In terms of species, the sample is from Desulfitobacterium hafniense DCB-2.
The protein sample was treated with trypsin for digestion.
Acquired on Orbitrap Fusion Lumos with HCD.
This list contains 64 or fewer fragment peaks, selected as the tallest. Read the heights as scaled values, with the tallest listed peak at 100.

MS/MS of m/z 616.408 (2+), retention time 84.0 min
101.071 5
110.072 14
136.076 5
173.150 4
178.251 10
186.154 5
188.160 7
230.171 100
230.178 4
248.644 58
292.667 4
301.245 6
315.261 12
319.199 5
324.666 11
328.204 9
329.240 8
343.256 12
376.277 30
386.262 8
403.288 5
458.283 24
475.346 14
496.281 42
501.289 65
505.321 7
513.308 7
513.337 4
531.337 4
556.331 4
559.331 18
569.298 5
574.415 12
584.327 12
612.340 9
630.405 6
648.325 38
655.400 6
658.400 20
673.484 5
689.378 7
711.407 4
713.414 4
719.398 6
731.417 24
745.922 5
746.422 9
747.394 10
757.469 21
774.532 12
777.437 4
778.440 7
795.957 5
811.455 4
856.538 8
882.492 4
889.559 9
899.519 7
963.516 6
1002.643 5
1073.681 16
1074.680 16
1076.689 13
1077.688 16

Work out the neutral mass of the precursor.
M = (m/z − 1.00728) × 2 = 1230.801 Da.

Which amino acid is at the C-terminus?
Lysine [K].

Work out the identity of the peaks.
y(1)+ +K(tmt) = 376.277; y(2)+ +V = 475.346; y(3)+ +V = 574.415; y(4)+ +V = 673.484; y(5)+ +T = 774.532; y(6)+ +D = 889.559; b(1)+ +(tmt)-I = 343.256; b(2)+ +D = 458.283; b(3)+ +T = 559.331; b(4)+ +V = 658.400; b(5)+ +V = 757.469; b(6)+ +V = 856.538; a(1)+ = 315.261; a(3)+ = 531.337; a(4)+ = 630.405; cleaved tag = 230.171

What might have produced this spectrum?
1. (tmt)-IDTVVVK(tmt) (prob. 0.99)

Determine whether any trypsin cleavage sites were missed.
None present.

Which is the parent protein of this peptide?
Methyl-accepting chemotaxis sensory transducer (Dhaf_3774, B8FRN0), residues 358 to 364.